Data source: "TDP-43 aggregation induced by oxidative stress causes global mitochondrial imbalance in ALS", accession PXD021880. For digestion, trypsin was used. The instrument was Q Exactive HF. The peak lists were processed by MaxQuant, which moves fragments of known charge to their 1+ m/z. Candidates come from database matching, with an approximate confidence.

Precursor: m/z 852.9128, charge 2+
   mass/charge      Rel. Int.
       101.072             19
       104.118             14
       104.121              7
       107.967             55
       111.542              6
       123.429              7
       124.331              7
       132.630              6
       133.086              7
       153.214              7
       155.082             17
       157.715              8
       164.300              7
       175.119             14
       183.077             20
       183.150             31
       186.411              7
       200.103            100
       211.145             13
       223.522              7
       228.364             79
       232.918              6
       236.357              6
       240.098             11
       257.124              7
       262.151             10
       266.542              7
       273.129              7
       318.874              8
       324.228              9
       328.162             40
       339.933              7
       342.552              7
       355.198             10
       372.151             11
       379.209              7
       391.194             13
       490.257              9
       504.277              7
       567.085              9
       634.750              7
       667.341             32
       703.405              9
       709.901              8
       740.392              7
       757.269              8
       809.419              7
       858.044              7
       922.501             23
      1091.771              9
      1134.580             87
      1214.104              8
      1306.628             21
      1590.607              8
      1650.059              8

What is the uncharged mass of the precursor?
1703.811 Da. Working: subtract the proton mass 1.00728 from the m/z, then multiply by 2.

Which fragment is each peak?
101.07 Q immonium, 175.12 y1, 183.08 b2-NH3, 200.10 b2, 257.12 int(QQ), 262.15 y2, 328.16 b3, 372.15 int(QAGD), 391.19 y3, 504.28 y4, 667.34 y5, 809.42 y7, 922.50 y8, 1134.58 y10, 1306.63 y12

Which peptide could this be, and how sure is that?
1. AQQAGDPDLAAYLESR, very strong

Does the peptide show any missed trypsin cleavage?
No missed sites.

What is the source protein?
Diacylglycerol kinase iota (Dgki, D3YWQ0), residues 1020 to 1035.

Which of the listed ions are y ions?
y1, y2, y3, y4, y5, y7, y8, y10 and y12.

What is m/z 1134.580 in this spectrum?
m/z 1134.580 = y10; the last 10 residues (PDLAAYLESR), charge 1+.